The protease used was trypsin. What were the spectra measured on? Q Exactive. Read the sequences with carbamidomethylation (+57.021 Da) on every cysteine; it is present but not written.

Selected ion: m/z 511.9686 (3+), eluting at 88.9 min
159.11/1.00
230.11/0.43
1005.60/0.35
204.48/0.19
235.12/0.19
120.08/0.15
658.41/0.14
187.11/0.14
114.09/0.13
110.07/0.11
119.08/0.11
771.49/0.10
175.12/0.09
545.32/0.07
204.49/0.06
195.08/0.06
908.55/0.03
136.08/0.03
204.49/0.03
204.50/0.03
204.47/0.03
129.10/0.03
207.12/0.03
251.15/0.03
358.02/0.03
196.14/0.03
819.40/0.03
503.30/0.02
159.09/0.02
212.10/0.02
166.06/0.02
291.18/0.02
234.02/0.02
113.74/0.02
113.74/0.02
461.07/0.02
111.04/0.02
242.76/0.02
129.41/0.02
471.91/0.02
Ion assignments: y1 +R 175.12, y4 +AWI 545.32, y5 +L 658.41, y6 +L 771.49, y7 +H 908.55, y8 +P 1005.60, y8 2+ 503.30, b2 +SV 187.11, a2 159.11, PH-CO internal 207.12, TQ-H2O internal 212.10, TQ internal 230.11, PH internal 235.12, HL internal 251.15, immonium H 110.07, immonium W 159.09
Best candidate: SVTQIPHLLAWIR
Certainty: confident
Alternatives: n/a
Molecular formula: C72H116N20O17
Explained intensity: 71%
Cleavages seen: 7 of 12
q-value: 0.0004